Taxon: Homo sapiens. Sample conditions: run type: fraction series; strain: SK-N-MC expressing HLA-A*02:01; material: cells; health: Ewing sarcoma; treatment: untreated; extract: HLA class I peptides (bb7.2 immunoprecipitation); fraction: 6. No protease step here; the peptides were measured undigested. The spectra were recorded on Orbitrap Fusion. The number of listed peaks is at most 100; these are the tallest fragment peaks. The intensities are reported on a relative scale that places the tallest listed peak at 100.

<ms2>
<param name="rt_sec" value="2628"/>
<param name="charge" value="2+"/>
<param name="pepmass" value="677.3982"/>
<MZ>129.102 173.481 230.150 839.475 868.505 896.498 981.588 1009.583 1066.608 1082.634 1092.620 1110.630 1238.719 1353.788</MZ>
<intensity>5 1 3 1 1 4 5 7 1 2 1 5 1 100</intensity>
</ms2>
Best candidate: VLRDNIQGITKP - 90%
PTMs: none
Molecular formula: C59H104N18O18
Calculated monoisotopic mass: 1352.7776 Da
Explained intensity: 92%
Bonds covered: 5 of 11
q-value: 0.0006
Source protein: Histone H4 (H4C1, P62805)
Peak identities:
* 839.475 = b7
* 868.505 = a8
* 896.498 = b8
* 981.588 = a9
* 1009.583 = b9
* 1082.634 = a10
* 1092.620 = b10-H2O
* 1110.630 = b10
* 1238.719 = b11
* 1353.788 = p